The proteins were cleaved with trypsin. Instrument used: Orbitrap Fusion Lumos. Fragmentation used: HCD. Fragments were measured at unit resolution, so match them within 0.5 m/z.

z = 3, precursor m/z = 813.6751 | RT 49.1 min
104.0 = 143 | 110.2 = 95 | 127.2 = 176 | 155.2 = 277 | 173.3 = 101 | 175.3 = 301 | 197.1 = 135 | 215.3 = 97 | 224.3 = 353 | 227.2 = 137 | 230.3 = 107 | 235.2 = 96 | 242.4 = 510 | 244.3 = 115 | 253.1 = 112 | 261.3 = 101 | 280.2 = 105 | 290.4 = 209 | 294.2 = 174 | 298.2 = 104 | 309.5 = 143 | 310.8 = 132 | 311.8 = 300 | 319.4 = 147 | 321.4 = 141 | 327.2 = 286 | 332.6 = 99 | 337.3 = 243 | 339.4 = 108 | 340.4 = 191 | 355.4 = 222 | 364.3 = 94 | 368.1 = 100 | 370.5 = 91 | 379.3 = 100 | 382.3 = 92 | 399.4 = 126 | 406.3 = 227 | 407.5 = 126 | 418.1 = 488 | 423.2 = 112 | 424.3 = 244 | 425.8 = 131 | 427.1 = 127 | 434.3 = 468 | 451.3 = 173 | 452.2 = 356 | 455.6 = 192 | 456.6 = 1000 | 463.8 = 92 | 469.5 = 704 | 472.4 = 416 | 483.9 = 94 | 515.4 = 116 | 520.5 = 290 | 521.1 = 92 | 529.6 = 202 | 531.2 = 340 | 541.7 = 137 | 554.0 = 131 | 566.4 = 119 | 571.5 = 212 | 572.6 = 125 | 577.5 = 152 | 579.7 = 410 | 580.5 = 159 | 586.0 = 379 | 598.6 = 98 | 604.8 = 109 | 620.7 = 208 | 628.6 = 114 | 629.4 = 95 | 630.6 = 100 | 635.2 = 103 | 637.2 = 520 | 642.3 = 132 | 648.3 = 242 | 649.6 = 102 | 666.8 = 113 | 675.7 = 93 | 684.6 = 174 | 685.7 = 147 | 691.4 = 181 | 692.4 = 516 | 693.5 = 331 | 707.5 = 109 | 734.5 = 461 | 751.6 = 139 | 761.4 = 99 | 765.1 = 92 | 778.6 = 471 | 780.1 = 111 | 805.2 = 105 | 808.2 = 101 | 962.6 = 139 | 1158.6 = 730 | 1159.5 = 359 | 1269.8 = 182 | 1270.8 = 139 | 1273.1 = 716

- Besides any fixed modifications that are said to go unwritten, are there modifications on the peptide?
  Yes, the following: carbamidomethylation on C14 and carbamidomethylation on C16.

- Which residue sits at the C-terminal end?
  The residue is arginine (R).

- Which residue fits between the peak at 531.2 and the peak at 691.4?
  The match is cysteine (C) with carbamidomethylation: gap 160.2, residue mass 160.0.

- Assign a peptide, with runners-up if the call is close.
  EDHKGVMMELSEDC[+57.0215]SC[+57.0215]IQDR (high, 99%)

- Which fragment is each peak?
  637.2 [b16+++] | 418.1 [y3+] | 778.6 [y6+] | 586.0 [b10++] | 531.2 [y4+] | 175.3 [y1+] | 648.3 [b6-H2O+] | 290.4 [y2+] | 691.4 [y5+] | 104.0 [imm. M] | 751.6 [b13++] | 227.2 [b2-H2O+] | 399.4 [b7++] | 761.4 [y6-NH3+] | 110.2 [imm. H] | 382.3 [b3+]

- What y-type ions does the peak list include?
  y1, y2, y3, y4, y5 and y6.

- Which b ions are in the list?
  b3, b7, b10, b13 and b16.

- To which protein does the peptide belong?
  Gamma-crystallin C (Crygc, Q61597), residues 96 to 115.

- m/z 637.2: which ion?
  Identity of m/z 637.2: b16+++ - the first 16 residues (EDHKGVMMELSEDCSC), charge 3+.